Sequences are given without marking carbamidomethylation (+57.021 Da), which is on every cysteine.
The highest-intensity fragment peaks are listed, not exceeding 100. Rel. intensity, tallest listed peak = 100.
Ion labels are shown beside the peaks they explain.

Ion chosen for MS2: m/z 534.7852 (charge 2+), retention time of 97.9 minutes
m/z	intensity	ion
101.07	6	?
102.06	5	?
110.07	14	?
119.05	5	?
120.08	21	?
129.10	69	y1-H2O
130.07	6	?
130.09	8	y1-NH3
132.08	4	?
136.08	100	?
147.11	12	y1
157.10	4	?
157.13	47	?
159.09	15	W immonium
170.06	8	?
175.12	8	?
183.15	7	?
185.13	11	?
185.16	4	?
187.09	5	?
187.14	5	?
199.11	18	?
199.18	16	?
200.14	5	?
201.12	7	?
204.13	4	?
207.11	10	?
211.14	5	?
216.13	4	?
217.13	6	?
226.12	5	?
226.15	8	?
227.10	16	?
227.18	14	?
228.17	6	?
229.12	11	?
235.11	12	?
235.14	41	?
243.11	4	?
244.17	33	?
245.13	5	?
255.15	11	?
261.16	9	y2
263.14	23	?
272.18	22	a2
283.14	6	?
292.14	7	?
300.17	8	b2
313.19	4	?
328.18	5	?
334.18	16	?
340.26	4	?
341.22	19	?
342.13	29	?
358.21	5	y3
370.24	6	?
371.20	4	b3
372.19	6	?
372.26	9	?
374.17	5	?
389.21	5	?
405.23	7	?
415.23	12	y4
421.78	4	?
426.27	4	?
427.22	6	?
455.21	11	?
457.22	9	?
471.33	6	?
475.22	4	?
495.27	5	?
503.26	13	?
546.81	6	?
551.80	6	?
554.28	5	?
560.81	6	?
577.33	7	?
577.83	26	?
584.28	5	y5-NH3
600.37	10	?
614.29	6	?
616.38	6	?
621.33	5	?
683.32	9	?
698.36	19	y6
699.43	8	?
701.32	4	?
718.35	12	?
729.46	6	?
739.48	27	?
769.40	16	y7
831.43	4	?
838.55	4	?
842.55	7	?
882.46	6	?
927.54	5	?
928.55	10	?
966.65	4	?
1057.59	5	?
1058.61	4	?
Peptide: WLAPWGPNK 90%
Modified residues: none
Elemental formula: C53H73N13O11
Calculated monoisotopic mass: 1067.5553 Da
Mass error: +0.6 ppm
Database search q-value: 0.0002
Taxon: Mus musculus
Neutral mass: 1067.556 Da
Stretches of unproven order: W1-L2, P4-W5

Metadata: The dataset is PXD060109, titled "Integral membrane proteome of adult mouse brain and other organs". Sample species: Mus musculus. Recorded for this sample: genotype: wild type; material: kidney; extract: integral membrane fraction (carbonate-extracted); time: adult. The proteins were cleaved with trypsin.